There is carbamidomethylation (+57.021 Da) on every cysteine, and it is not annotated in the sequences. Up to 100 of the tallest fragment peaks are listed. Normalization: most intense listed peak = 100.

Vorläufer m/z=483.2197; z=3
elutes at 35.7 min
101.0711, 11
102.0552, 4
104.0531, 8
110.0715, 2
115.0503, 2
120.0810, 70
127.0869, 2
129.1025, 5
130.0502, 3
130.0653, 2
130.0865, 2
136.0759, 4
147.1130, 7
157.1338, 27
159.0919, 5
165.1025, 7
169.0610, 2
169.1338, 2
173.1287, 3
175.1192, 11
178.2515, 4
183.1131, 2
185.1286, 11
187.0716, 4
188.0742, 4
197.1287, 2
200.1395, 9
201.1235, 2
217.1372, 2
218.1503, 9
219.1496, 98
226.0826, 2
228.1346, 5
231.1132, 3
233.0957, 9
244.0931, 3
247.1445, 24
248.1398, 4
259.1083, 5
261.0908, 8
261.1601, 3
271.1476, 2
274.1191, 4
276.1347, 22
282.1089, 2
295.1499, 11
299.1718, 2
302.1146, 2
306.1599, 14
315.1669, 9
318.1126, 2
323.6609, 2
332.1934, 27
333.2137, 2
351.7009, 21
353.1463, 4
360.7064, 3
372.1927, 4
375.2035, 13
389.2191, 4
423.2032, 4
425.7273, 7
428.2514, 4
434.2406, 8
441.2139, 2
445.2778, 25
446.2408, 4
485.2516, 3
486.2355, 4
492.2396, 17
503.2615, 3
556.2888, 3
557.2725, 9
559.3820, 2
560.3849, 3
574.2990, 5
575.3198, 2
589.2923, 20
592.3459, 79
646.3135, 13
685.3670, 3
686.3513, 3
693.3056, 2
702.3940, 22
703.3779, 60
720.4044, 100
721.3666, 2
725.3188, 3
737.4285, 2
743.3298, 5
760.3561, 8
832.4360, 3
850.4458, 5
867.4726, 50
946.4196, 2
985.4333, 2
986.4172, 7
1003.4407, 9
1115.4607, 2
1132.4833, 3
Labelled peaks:
m/z 175.1192: y1 +R
m/z 306.1599: y2 +M
m/z 492.2396: y3 +W
m/z 589.2923: y4 +P
m/z 295.1499: y4²⁺
m/z 646.3135: y5 +G
m/z 323.6609: y5²⁺
m/z 760.3561: y6 +N
m/z 946.4196: y8 +GE
m/z 1003.4407: y9 +G
m/z 1132.4833: y10 +E
m/z 185.1286: b2 +AL
m/z 743.3298: y6-NH3
m/z 985.4333: y9-H2O
m/z 986.4172: y9-NH3
m/z 1115.4607: y10-NH3
m/z 157.1338: a2
m/z 102.0552: imm. E
m/z 104.0531: imm. M
m/z 159.0919: imm. W
Candidates: {"ALMEGGENGPWMR": 0.99}
Modified residues: none | Formula: C61H94N18O19S2 | Theoretical neutral mass: 1446.6384 Da | Precursor error: -0.8 ppm | Source protein: Acyl-CoA dehydrogenase family member 10 (ACAD10, Q6JQN1) | Species: Homo sapiens

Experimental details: The specimen is from Homo sapiens. Recorded for this sample: material: cell lysate affinity pull-down; extract: anti-HA pull-down. The digest was prepared with trypsin. Acquisition: HCD on Orbitrap Fusion Lumos.